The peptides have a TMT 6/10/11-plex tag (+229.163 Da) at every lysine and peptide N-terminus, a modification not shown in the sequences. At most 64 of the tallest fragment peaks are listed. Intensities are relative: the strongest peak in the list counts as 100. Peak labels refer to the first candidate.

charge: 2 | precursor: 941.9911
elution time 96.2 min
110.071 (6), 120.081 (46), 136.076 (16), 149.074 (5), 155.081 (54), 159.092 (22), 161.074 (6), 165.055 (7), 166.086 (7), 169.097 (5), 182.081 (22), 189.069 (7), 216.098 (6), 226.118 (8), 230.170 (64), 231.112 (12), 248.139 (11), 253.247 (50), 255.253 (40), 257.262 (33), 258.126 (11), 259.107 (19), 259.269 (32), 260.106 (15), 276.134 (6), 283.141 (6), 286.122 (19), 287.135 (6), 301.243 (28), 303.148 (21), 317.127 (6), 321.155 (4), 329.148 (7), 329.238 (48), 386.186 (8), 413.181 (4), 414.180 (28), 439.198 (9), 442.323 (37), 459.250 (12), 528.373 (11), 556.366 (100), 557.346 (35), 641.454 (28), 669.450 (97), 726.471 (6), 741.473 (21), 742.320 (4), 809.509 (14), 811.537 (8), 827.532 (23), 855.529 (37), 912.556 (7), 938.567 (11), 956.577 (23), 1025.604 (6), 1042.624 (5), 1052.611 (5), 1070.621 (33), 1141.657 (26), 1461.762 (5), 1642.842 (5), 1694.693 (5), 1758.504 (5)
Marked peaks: immonium F 120.08; immonium Y 136.08; internal PG 155.08; immonium W 159.09; internal GM-CO 161.07; internal AP 169.10; y1+ 182.08; internal GM 189.07; internal TN 216.10; internal APG 226.12; cleaved tag 230.17; internal QF-CO 248.14; internal MQ 260.11; internal QF 276.13; internal NAP 283.14; internal PGM 286.12; internal TNA 287.14; a1+ 301.24; internal GMQ 317.13; y2+ 329.15; b1+ 329.24; internal PGMQ 414.18; y3-H2O+ 439.20; b2+ 442.32; a3+ 528.37; b3+ 556.37; a4+ 641.45; b4+ 669.45; y6+ 742.32; a5+ 827.53; b5+ 855.53; b6-H2O+ 938.57; b6+ 956.58; a7+ 1042.62; b7-H2O+ 1052.61; b7+ 1070.62; b8+ 1141.66
Best match: VLNLWTNAPGMQFY
P(correct): 99%
Chemical formula: C86[13C]4H132N19[15N]O22S
Calculated monoisotopic mass: 1881.9650 Da
Error: +1.4 ppm
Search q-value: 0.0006
Species: Pisum sativum
Cleavage: one end was not made by the enzyme

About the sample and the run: The biological source of the sample is Lathyrus oleraceus subsp. oleraceus. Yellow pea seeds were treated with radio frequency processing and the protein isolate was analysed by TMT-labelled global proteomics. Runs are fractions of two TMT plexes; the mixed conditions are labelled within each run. Sample conditions: material: seed protein isolate. enzyme=trypsin. MS used: Q Exactive.